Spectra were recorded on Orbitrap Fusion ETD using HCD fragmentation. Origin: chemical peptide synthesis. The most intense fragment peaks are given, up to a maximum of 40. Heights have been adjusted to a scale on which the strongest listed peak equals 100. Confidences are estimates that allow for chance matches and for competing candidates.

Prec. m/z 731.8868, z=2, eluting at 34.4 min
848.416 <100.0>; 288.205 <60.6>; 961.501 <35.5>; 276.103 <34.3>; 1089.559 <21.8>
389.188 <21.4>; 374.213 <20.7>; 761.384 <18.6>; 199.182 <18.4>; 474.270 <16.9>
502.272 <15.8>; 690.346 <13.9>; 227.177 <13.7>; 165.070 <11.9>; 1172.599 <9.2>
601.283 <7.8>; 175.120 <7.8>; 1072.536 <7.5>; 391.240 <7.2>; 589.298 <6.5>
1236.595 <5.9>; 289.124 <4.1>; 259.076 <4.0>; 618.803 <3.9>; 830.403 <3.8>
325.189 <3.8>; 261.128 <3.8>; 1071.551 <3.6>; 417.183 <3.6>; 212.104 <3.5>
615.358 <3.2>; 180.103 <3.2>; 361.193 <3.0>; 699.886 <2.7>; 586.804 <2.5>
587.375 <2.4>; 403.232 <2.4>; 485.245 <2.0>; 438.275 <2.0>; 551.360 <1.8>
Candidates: {"LIM[+15.9949]QISATDADIR": "99%"}
Monoisotopic mass: 1461.7497 Da; Precursor mass error: +6.4 ppm; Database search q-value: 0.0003; Order not shown by the fragments: none
Identified fragments:
848.416 <100.0> "y8"; 288.205 <60.6> "y2"; 961.501 <35.5> "y9"; 276.103 <34.3> "internal M[+15.9949]Q"; 1089.559 <21.8> "y10"
389.188 <21.4> "internal IM[+15.9949]Q"; 374.213 <20.7> "b3"; 761.384 <18.6> "y7"; 199.182 <18.4> "a2"; 474.270 <16.9> "y4"
502.272 <15.8> "b4"; 690.346 <13.9> "y6"; 227.177 <13.7> "b2"; 165.070 <11.9> "unknown"; 1172.599 <9.2> "y11-CH4SO"
601.283 <7.8> "unknown"; 175.120 <7.8> "y1"; 1072.536 <7.5> "y10-NH3"; 391.240 <7.2> "unknown"; 589.298 <6.5> "y5"
1236.595 <5.9> "y11"; 289.124 <4.1> "unknown"; 259.076 <4.0> "unknown"; 618.803 <3.9> "y11++"; 830.403 <3.8> "y8-H2O"
325.189 <3.8> "unknown"; 261.128 <3.8> "internal IM[+15.9949]"; 1071.551 <3.6> "y10-H2O"; 417.183 <3.6> "unknown"; 212.104 <3.5> "unknown"
615.358 <3.2> "b5"; 180.103 <3.2> "unknown"; 361.193 <3.0> "unknown"; 699.886 <2.7> "parent-CH4SO++"; 586.804 <2.5> "y11-CH4SO++"
587.375 <2.4> "unknown"; 403.232 <2.4> "y3"; 485.245 <2.0> "b4-NH3"; 438.275 <2.0> "b4-CH4SO"; 551.360 <1.8> "b5-CH4SO"